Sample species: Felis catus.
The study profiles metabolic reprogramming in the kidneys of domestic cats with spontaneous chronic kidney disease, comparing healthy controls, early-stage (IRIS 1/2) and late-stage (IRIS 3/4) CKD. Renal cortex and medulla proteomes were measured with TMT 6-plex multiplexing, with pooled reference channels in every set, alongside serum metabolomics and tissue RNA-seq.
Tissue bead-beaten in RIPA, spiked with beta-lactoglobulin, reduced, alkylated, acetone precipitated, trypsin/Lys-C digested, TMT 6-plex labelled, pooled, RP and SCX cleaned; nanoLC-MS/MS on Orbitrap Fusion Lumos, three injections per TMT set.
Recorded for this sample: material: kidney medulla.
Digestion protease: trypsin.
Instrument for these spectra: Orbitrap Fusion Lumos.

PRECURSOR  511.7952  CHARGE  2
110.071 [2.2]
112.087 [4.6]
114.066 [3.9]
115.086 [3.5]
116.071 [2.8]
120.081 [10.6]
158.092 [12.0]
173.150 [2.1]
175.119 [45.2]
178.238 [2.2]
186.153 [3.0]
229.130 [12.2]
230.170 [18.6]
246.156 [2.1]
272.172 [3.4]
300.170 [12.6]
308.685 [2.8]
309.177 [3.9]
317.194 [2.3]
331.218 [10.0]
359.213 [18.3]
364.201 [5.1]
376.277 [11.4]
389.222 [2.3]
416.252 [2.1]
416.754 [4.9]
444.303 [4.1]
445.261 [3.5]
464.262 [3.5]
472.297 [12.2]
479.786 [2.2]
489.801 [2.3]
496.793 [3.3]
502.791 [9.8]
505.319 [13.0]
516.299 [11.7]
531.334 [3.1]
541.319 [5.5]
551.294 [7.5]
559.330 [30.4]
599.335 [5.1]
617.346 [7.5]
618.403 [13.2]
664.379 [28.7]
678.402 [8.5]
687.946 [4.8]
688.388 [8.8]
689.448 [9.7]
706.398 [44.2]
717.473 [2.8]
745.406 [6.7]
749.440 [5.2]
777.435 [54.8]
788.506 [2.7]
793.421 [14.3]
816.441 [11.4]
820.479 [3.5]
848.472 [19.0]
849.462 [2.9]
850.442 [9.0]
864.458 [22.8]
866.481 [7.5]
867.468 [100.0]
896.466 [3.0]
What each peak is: 112.087 imm R-NH3, 120.081 imm F, 158.092 y1-NH3, 175.119 y1, 229.130 y2-NH3, 230.170 intact tag, 246.156 y2, 300.170 y3-NH3, 317.194 y3, 331.218 a1, 359.213 b1, 444.303 a2, 464.262 y4, 472.297 b2, 502.791 parent-H2O(2+), 531.334 a3, 541.319 b3-H2O, 551.294 y5, 559.330 b3, 664.379 y6, 678.402 a4, 688.388 b4-H2O, 706.398 b4, 749.440 a5, 777.435 b5, 820.479 a6, 848.472 b6
Candidate: (tmt)-ELSFAAR
Confidence: 99%
Other possibilities: -
Bonds covered: 6 of 6
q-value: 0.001
From protein: Fatty acid synthase (FASN, A0ABI7YDG3)
Protein's organism: Felis catus
Observed mass: 1021.576 Da